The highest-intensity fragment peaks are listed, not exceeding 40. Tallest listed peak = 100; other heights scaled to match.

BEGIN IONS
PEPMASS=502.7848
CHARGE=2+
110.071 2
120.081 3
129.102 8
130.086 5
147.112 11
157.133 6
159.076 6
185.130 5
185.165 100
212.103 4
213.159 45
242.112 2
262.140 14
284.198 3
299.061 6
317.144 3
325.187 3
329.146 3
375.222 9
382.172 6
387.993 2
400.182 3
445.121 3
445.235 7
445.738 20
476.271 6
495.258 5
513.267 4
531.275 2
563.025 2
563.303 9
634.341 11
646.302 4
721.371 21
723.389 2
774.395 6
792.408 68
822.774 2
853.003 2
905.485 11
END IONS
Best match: VLM(ox)NRIDK (99%)
Mods: oxidation on M3
Elemental formula: C42H77N13O13S
Monoisotopic mass: 1003.5485 Da
Precursor error: +6.6 ppm
Share of listed intensity explained: 64%
Measured neutral mass: 1003.555 Da
Order not fixed by the main ion series: M3-R5
Assigned peaks: {"y1+": 147.112, "y2+": 262.140, "y3+": 375.222, "y6+": 792.408, "y7+": 905.485, "b2+": 213.159, "y1-H2O+": 129.102, "y1-NH3+": 130.086, "y6-H2O+": 774.395, "a2+": 185.165, "int(LM(ox)NR)": 531.275}

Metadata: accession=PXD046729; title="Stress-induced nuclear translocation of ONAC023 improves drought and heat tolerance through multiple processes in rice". The sample material stems from Oryza sativa. Experimental condition: strain: Zhonghua 11 (japonica); material: seedlings; extract: anti-FLAG immunoprecipitation, in-gel trypsin digest. Data were collected on LTQ Orbitrap Velos.